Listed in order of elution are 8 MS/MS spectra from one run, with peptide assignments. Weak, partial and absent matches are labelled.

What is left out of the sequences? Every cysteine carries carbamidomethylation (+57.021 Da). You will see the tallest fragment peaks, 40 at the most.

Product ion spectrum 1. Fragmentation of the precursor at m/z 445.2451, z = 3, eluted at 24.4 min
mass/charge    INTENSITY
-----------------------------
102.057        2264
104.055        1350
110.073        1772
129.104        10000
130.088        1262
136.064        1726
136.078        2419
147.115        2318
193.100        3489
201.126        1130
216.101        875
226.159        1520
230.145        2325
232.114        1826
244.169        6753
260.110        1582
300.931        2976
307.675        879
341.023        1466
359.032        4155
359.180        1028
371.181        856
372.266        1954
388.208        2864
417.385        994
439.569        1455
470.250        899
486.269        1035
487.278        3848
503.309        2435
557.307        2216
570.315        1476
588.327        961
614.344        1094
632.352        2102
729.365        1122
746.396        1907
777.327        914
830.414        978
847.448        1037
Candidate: KCVVTNEMKPK, 99%
Monoisotopic mass: 1332.6894 Da; Matched intensity: 69%; Bonds covered: 8 of 10
Assignments:
147.115 → y1
244.169 → y2
372.266 → y3
503.309 → y4
632.352 → y5
746.396 → y6
847.448 → y7
388.208 → b3
487.278 → b4
588.327 → b5
129.104 → y1-H2O
130.088 → y1-NH3
226.159 → y2-H2O
614.344 → y5-H2O
307.675 → y5-H2O++
729.365 → y6-NH3
830.414 → y7-NH3
371.181 → b3-NH3
470.250 → b4-NH3
570.315 → b5-H2O
439.569 → prec-NH3+++
201.126 → internal VT
216.101 → internal TN
232.114 → internal CV-CO
260.110 → internal CV
359.180 → internal CVV
102.057 → imm(E)
104.055 → imm(M)

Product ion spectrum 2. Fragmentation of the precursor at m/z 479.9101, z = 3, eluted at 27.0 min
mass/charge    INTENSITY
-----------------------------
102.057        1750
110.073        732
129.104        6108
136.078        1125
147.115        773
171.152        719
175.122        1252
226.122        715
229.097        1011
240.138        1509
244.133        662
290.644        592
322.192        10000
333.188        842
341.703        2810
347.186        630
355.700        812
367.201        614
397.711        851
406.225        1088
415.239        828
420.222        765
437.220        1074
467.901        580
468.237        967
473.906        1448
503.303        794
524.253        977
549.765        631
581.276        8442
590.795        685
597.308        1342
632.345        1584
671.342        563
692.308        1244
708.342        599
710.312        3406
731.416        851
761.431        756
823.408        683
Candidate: EKDKNLEGSDFR, 99%
Monoisotopic mass: 1436.6896 Da; Matched intensity: 53%; Bonds covered: 7 of 11
Assignments:
175.122 → y1
322.192 → y2
437.220 → y3
524.253 → y4
581.276 → y5
823.408 → y7
590.795 → y10++
692.308 → y6-H2O
240.138 → b2-H2O
597.308 → b5-H2O
355.700 → b6-H2O++
420.222 → b7-H2O++
549.765 → b10-H2O++
102.057 → a1
473.906 → prec-H2O+++
244.133 → internal KD

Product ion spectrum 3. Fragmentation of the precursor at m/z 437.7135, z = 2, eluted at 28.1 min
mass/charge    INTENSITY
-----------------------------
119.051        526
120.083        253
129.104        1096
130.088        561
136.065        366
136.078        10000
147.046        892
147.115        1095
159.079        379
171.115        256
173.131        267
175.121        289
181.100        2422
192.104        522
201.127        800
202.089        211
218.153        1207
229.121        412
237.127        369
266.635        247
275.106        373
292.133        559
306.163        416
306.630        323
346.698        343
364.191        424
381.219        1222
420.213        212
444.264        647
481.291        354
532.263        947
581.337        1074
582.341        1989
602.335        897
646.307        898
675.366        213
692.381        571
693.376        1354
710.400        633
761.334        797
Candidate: IDNPEMR, 90%
Monoisotopic mass: 873.4015 Da; Matched intensity: 13%; Bonds covered: 5 of 6; Protein match: GTPase Der (der, A0AAW9K6Y2)
Assignments:
175.121 → y1
306.163 → y2
532.263 → y4
266.635 → y4++
646.307 → y5
761.334 → y6
229.121 → b2
201.127 → a2

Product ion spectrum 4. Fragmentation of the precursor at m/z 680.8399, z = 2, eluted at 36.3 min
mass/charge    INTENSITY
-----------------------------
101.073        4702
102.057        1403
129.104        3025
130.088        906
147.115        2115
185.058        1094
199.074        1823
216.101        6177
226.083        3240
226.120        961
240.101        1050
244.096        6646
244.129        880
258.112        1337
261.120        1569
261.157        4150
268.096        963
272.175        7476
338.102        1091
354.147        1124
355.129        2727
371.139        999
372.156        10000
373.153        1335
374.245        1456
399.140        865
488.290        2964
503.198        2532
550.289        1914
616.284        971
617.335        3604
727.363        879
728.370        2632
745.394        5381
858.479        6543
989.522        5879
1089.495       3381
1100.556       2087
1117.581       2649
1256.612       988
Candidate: NEQMLQENLNK, 99%
Monoisotopic mass: 1359.6453 Da; Matched intensity: 79%; Bonds covered: 9 of 10; Protein match: Octanoyl-[GcvH]:protein N-octanoyltransferase (lipL, A0AAW9K9E8)
Assignments:
147.115 → y1
261.157 → y2
374.245 → y3
488.290 → y4
617.335 → y5
745.394 → y6
858.479 → y7
989.522 → y8
1117.581 → y9
244.096 → b2
372.156 → b3
503.198 → b4
616.284 → b5
129.104 → y1-H2O
130.088 → y1-NH3
244.129 → y2-NH3
728.370 → y6-NH3
1100.556 → y9-NH3
550.289 → y9-H2O++
226.083 → b2-H2O
354.147 → b3-H2O
355.129 → b3-NH3
216.101 → a2
240.101 → internal EQ-H2O
258.112 → internal EQ
101.073 → imm(Q)
102.057 → imm(E)

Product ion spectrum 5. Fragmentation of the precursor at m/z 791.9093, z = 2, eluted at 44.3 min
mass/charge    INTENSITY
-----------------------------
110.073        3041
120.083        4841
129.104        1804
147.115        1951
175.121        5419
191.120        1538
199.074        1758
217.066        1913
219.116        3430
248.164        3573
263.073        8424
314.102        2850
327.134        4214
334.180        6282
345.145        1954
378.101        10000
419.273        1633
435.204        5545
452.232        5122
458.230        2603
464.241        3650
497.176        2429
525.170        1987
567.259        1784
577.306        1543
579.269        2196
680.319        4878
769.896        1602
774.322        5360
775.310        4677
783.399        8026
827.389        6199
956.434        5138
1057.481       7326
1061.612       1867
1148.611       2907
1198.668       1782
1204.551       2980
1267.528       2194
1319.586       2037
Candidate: RYDEVTGETILMR, 60%; alternatively anything else, 40%
Assignments:
175.121 → y1
1148.611 → y10
435.204 → b3
452.232 → y8-NH3++
783.399 → prec-NH3++

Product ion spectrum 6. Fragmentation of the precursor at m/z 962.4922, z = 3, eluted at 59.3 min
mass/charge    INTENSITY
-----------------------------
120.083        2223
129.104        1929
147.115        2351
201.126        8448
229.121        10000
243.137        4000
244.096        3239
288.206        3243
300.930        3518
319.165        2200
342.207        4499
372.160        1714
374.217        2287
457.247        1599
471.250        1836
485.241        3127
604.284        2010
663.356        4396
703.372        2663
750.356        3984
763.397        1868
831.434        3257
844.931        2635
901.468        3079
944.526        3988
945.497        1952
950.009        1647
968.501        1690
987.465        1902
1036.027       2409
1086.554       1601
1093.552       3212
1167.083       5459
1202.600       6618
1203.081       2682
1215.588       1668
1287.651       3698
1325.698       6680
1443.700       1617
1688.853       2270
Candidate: DILEEDGQAIIYAEPADFHAVQEALK, 90%
Monoisotopic mass: 2884.4131 Da; Matched intensity: 40%; Bonds covered: 8 of 25; Protein match: Probable transcriptional regulatory protein RAK27_11645 (RAK27_11645, A0AAW9K3K2)
Assignments:
147.115 → y1
1325.698 → y12
663.356 → y12++
763.397 → y14++
1688.853 → y15
844.931 → y15++
901.468 → y16++
229.121 → b2
342.207 → b3
471.250 → b4
129.104 → y1-H2O
201.126 → a2
120.083 → imm(F)
Probably mixed in: GADAGLAFDGDGDRVIAVDELGQIVDGDK, 3+, precursor 963.48. Ions: b3 244.096, y3 319.165, b6 485.241, y8 831.434

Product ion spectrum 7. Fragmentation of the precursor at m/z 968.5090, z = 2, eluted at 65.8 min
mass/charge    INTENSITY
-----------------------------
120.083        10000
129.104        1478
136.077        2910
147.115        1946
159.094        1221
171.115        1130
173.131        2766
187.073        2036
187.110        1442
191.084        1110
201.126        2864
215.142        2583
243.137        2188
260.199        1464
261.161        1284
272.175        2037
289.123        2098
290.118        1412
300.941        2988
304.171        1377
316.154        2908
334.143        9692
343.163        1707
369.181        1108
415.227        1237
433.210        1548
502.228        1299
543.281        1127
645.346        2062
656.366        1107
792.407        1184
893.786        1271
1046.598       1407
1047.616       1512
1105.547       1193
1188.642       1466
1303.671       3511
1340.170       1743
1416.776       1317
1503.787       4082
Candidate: DAFVSIDYQDYFLVLK, 90%
Monoisotopic mass: 1934.9666 Da; Matched intensity: 58%; Bonds covered: 7 of 15; Protein match: Arginine repressor (argR, A0AAW9K503)
Assignments:
147.115 → y1
260.199 → y2
1188.642 → y9
1303.671 → y10
1503.787 → y12
187.073 → b2
334.143 → b3
433.210 → b4
129.104 → y1-H2O
173.131 → internal SI-CO
187.110 → internal VS
201.126 → internal SI
261.161 → internal FL
316.154 → internal SID
120.083 → imm(F)
136.077 → imm(Y)

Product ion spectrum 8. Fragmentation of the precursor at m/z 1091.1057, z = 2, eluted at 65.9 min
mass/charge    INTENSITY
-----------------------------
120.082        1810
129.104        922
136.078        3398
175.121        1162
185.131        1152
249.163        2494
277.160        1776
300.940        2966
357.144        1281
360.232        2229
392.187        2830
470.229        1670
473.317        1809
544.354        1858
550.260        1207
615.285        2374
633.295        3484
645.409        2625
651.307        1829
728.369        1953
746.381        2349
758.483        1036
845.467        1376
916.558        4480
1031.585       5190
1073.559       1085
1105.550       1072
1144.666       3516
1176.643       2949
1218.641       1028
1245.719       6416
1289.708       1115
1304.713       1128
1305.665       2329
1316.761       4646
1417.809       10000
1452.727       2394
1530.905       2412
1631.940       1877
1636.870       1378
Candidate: YLDGTTITATIDGTITALNVK, 99%
Monoisotopic mass: 2180.1576 Da; Matched intensity: 71%; Bonds covered: 15 of 20; Protein match: HlyD family efflux transporter periplasmic adaptor subunit (RAK27_02255, A0AAW9JQ85)
Assignments:
360.232 → y3
473.317 → y4
544.354 → y5
645.409 → y6
758.483 → y7
916.558 → y9
1031.585 → y10
1144.666 → y11
1245.719 → y12
1316.761 → y13
1417.809 → y14
1530.905 → y15
1631.940 → y16
277.160 → b2
392.187 → b3
550.260 → b5
651.307 → b6
129.104 → y1-H2O
633.295 → b6-H2O
746.381 → b7-H2O
249.163 → a2
185.131 → internal AL
136.078 → imm(Y)

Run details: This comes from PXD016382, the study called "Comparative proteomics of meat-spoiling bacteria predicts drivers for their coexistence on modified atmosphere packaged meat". Recorded for this sample: material: bacterial cells; medium: meat simulation medium; time: exponential growth phase. The proteins had been digested by trypsin. The instrument was Q Exactive HF-X, and the fragmentation method was HCD.